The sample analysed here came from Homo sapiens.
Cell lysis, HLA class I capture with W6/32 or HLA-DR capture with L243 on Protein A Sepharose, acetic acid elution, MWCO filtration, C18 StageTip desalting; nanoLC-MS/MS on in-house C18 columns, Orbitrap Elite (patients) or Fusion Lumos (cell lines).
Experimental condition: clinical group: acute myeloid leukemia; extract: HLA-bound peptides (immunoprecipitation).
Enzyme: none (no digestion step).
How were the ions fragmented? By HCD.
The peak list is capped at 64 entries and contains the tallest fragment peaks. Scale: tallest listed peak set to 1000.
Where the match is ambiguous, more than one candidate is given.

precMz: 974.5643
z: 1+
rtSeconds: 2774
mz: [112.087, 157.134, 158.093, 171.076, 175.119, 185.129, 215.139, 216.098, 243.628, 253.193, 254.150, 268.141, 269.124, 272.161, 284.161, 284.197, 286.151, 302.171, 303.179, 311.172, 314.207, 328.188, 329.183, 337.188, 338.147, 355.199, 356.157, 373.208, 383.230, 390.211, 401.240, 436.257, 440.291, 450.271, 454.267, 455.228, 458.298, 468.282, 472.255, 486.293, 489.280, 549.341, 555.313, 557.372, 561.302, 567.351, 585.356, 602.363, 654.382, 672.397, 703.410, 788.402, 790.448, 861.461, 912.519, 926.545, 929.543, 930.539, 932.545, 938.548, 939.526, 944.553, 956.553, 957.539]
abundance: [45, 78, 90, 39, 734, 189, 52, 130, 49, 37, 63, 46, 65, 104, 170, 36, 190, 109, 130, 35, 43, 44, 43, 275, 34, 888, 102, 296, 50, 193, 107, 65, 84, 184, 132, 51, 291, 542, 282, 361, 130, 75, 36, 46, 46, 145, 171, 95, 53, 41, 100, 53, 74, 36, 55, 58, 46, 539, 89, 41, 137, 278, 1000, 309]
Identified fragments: 175.119 = y(1) +R; 303.179 = y(2) +Q; 390.211 = y(3) +S; 489.280 = y(4) +V; 602.363 = y(5) +I; 703.410 = y(6) +T; 790.448 = y(7) +S; 185.129 = b(2) +AL; 272.161 = b(3) +S; 373.208 = b(4) +T; 486.293 = b(5) +I; 672.397 = b(7) +VS; 472.255 = y(4)-NH3; 355.199 = b(4)-H2O; 468.282 = b(5)-H2O; 567.351 = b(6)-H2O; 654.382 = b(7)-H2O; 157.134 = a(2); 458.298 = a(5); 956.553 = precursor-H2O; 957.539 = precursor-NH3; 215.139 = internal TI; 216.098 = internal SQ; 284.161 = internal LST-H2O; 302.171 = internal LST; 314.207 = internal TIV; 401.240 = internal STIV; 112.087 = immonium R-NH3
Best match: ALSTIVSQR 0.99
Chemical formula: C41H75N13O14
Calculated monoisotopic mass: 973.5556 Da
Error: +1.4 ppm
Organism: Homo sapiens
Measured neutral mass: 973.557 Da
Order not fixed by the main ion series: A1-L2